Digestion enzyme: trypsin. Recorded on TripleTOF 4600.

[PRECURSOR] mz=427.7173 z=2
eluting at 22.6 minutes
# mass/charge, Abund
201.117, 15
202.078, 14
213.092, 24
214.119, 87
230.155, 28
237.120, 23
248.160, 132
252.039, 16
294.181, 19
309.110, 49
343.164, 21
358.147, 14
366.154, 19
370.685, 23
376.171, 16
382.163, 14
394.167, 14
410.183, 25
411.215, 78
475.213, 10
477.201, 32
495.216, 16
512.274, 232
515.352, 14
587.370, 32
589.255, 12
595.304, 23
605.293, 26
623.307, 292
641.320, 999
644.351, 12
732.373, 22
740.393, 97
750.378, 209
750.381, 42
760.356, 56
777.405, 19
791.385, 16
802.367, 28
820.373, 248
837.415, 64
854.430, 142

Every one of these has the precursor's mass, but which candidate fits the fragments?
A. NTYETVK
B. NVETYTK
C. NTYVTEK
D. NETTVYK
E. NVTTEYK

B

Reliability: 0.95
Peak identities: 641.320: y5+, 623.307: y5-H2O+, 512.274: y4+, 854.430: parent+, 248.160: y2+, 740.393: y6+, 214.119: b2+, 230.155: y2-H2O+, 343.164: b3+, 394.167: internal-ETY, 589.255: b5-H2O+